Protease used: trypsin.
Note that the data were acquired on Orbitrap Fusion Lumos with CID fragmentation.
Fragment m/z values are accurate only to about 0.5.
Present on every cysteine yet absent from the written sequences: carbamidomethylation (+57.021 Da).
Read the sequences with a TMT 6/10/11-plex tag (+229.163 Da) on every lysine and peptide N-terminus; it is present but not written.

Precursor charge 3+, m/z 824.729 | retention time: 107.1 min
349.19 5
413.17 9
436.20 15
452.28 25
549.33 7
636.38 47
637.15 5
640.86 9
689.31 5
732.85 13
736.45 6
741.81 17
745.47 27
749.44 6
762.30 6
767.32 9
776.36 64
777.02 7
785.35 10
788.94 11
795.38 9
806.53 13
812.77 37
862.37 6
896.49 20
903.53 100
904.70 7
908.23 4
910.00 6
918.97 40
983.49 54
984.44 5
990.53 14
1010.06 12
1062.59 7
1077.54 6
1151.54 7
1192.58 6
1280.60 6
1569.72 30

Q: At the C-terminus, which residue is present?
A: Arginine, R.

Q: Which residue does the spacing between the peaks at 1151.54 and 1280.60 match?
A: Delta = 129.06; match: glutamate (E) (residue mass 129.04).

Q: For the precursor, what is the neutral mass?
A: First m/z − 1.00728, then × 3: 2471.165 Da.

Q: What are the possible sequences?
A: YSEWTSPAEDSSPGISLSSSR, firm

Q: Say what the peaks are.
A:
mz,ion
903.53,y9
776.36,b12-H2O 2+
983.49,b6
636.38,y6
918.97,b15 2+
1569.72,b12
745.47,y15 2+
452.28,a2 or y9 2+
896.49,b5
741.81,b11 2+
436.20,y4
990.53,y10
732.85,b11-H2O 2+
806.53,y8
1010.06,b17-H2O 2+
788.94,y16 2+
785.35,b12 2+
795.38,b4
640.86,b9 2+
767.32,a4
1151.54,b8
549.33,y5
904.70,y9 13C
1077.54,y11
736.45,y15-H2O 2+
910.00,b15-H2O 2+
1192.58,y12
749.44,y7
1280.60,b9
862.37,b14 2+
689.31,b10-H2O 2+
984.44,b6 13C
349.19,y3